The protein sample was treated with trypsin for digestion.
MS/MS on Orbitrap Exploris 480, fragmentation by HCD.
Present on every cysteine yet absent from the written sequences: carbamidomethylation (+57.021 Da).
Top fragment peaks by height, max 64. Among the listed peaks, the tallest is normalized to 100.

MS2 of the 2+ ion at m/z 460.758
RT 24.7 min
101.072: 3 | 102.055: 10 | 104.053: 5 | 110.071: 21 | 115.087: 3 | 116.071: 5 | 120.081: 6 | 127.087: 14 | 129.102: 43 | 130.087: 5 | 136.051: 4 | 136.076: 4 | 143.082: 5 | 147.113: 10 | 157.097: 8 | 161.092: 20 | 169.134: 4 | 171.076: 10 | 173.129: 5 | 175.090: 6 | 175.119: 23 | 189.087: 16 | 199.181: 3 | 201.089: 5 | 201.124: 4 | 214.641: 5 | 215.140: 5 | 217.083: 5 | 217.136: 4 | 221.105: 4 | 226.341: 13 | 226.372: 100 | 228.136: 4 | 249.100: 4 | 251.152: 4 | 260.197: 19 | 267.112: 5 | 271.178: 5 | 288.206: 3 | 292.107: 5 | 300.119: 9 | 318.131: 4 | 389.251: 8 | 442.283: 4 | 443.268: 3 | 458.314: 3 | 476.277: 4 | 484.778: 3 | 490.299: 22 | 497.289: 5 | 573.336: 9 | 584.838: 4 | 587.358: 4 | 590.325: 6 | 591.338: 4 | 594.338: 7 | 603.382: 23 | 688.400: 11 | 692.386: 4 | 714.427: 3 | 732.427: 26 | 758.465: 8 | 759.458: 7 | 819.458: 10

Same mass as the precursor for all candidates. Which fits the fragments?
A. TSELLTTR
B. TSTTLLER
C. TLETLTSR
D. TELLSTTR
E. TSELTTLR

E, sequence TSELTTLR. Matching b and y ions: 7 for A, 4 for B, 4 for C, 2 for D and 9 for E.

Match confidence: almost certain
Interpreted peaks: 102.055: Imm-E | 161.092: a(2) | 171.076: b(2)-H2O | 175.119: y(1) | 189.087: b(2) | 271.178: y(2)-NH3 | 288.206: y(2) | 300.119: b(3)-H2O | 318.131: b(3) | 389.251: y(3) | 490.299: y(4) | 603.382: y(5) | 732.427: y(6) | 819.458: y(7)